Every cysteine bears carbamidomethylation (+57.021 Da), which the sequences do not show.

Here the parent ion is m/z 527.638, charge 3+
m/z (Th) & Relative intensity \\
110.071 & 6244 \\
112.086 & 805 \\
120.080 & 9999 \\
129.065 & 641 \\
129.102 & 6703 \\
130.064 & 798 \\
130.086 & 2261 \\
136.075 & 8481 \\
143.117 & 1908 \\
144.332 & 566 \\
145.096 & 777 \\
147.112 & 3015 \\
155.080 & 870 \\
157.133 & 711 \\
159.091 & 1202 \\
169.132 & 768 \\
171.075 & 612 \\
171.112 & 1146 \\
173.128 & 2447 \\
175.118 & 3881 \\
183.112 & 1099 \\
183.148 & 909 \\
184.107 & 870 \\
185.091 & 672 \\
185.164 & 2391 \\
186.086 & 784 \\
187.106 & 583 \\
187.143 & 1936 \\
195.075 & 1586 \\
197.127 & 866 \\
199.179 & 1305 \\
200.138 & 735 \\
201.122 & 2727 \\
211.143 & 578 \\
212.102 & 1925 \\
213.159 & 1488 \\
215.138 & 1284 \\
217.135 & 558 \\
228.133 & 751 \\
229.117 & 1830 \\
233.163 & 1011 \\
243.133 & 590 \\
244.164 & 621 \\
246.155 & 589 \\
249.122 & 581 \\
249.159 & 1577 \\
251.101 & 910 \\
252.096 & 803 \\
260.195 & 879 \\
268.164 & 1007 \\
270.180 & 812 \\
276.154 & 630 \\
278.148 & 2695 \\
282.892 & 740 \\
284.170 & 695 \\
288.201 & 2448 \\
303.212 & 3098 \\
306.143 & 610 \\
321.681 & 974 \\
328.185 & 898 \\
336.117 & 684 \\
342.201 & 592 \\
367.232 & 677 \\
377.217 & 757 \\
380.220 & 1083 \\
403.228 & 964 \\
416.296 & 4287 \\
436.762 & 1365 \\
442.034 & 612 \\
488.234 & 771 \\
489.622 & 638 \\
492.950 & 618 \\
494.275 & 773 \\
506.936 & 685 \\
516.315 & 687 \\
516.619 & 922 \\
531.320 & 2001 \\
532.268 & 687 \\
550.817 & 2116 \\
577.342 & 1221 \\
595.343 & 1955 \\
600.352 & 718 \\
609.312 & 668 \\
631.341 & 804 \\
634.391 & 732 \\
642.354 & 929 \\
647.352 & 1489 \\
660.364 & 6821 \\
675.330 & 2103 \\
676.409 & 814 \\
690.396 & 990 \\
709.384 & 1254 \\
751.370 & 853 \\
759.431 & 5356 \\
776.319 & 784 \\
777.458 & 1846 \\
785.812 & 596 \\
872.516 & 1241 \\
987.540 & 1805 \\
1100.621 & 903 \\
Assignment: NPGLVLDIVEDIRK
Probability: 99%
Competing matches: -
Mods: none
Chemical formula: C70H121N19O22
Calculated monoisotopic mass: 1579.8934 Da
Matched intensity: 39%
Cleavages seen: 12 of 13
From protein: deoxyhypusine synthase (DHPS, A0A671WRX9)
Species: Sparus aurata
Measured neutral mass: 1579.892 Da
Order not shown by the fragments: G3-L4
Annotated peaks: 112.086: Imm-R-NH3, 129.102: y1-H2O, 130.086: y1-NH3, 147.112: y1, 184.107: a2, 195.075: b2-NH3, 200.138: y3-NH3++, 212.102: b2, 252.096: b3-NH3, 268.164: int. PGL, 270.180: int. GLV, 303.212: y2, 321.681: y5-H2O++, 328.185: int. VLD, 342.201: int. LDI, 367.232: int. PGLV, 380.220: y6++, 416.296: y3, 436.762: y7++, 489.622: y13+++, 494.275: y8++, 531.320: y4, 550.817: y9++, 595.343: int. PGLVLD, 600.352: y10++, 642.354: y5-H2O, 660.364: y5, 709.384: b7, 759.431: y6, 872.516: y7, 987.540: y8, 1100.621: y9

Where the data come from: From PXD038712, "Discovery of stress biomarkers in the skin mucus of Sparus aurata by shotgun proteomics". Sample organism: Sparus aurata. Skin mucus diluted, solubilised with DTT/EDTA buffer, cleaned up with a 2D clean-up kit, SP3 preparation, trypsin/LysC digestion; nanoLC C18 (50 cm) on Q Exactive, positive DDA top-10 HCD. The sample: material: skin mucus; treatment: hypoxia. Enzyme used for proteolysis: trypsin. The data come from Q Exactive.